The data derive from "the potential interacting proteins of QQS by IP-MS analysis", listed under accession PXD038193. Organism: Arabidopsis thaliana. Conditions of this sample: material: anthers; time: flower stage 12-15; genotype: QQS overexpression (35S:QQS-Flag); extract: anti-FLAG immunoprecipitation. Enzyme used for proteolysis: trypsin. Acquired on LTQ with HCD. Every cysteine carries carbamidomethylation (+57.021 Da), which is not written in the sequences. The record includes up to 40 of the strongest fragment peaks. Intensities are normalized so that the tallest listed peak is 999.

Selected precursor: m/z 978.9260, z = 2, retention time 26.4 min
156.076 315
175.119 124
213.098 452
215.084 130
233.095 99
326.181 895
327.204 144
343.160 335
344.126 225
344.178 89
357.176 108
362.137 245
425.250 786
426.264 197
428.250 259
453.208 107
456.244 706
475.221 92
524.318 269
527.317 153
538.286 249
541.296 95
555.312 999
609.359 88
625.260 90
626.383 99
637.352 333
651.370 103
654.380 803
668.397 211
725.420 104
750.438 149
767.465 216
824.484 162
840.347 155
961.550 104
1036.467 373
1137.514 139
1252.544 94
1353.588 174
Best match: MTELETDTPVSQGDYDR
P(correct): 99%
PTMs: none
Elemental formula: C80H125N21O34S
Error: -2.2 ppm
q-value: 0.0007
Annotated peaks: 175.119 is y1; 215.084 is b2-H2O; 233.095 is b2; 344.126 is b3-H2O; 362.137 is b3; 453.208 is y3; 475.221 is b4; 625.260 is y5; 840.347 is y7; 1036.467 is y9; 1137.514 is y10; 1252.544 is y11; 1353.588 is y12